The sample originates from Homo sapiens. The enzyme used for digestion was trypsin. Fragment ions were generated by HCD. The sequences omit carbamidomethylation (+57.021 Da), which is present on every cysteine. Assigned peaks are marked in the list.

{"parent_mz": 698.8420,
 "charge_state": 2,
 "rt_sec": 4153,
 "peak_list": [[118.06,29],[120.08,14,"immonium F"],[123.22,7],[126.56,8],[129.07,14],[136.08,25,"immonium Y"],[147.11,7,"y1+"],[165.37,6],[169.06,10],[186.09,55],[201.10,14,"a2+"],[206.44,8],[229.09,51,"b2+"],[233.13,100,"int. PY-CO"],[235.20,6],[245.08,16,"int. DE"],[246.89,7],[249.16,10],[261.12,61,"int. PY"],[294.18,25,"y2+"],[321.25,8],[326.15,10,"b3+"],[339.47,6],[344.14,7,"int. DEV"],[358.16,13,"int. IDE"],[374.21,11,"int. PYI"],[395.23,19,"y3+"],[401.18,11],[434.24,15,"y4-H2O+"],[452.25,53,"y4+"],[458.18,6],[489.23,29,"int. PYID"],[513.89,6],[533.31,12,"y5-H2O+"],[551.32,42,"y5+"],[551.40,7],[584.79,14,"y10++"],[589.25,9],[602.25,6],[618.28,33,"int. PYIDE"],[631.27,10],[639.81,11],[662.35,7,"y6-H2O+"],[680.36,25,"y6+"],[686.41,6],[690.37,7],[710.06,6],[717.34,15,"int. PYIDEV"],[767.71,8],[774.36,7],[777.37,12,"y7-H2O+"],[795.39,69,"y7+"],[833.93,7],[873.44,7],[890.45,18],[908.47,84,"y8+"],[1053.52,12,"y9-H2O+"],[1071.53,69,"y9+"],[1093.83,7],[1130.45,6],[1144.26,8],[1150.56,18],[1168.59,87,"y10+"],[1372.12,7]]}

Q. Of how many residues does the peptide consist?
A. Length: 12 residues.

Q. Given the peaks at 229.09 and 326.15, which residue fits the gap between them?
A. gap=97.06; residue=proline (P); residue mass=97.05

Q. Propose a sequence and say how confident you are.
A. (carb)-GQPYIDEVGTFK (prob. 99%)

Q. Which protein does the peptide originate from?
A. Myelin protein P0 (MPZ, P25189), residues 85 to 96.

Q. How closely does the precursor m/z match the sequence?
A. The theoretical value, m/z 698.8408, yields a relative error of +1.7 ppm.

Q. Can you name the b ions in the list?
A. b2 and b3.

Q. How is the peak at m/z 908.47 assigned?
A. Identity of m/z 908.47: y8+ - the last 8 residues (IDEVGTFK), charge 1+.